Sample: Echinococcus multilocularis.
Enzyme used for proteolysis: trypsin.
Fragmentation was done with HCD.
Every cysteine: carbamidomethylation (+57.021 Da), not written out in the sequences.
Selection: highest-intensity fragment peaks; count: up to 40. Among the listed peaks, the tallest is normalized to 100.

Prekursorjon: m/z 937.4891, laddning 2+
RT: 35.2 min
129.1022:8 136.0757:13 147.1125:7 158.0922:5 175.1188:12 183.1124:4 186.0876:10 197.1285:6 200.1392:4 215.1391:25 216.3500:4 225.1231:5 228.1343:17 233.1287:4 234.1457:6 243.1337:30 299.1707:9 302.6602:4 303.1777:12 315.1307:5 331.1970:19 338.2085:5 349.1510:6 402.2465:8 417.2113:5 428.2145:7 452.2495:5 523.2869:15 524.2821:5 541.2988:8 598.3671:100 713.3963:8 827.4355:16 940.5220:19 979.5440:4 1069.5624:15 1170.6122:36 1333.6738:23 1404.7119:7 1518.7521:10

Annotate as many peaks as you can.
| m/z | ion |
|---|---|
| 175.1188 | y_1 +R |
| 303.1777 | y_2 +Q |
| 402.2465 | y_3 +V |
| 598.3671 | y_5 +PV |
| 713.3963 | y_6 +D |
| 827.4355 | y_7 +N |
| 940.5220 | y_8 +L |
| 1069.5624 | y_9 +E |
| 1170.6122 | y_10 +T |
| 1333.6738 | y_11 +Y |
| 1404.7119 | y_12 +A |
| 1518.7521 | y_13 +N |
| 243.1337 | b_2 +EL |
| 541.2988 | b_5 +INA |
| 158.0922 | y_1-NH3 |
| 225.1231 | b_2-H2O |
| 338.2085 | b_3-H2O |
| 452.2495 | b_4-H2O |
| 523.2869 | b_5-H2O |
| 215.1391 | a_2 |
| 186.0876 | int NA |
| 197.1285 | int PV |
| 200.1392 | int IN-CO |
| 228.1343 | int IN |
| 299.1707 | int INA |
| 349.1510 | int NAY |
| 136.0757 | imm Y |

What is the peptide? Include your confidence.
ELINAYTELNDPVVQR
Certainty: 0.99
Other possibilities: none

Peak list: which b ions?
b2 and b5.

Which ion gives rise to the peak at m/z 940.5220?
You are looking at y_8 at m/z 940.5220, which corresponds to the last 8 residues (LNDPVVQR), charge 1+.

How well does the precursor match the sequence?
Theoretical m/z = 937.4863, thus error = +2.9 ppm.

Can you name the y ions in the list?
y1, y2, y3, y5, y6, y7, y8, y9, y10, y11, y12 and y13.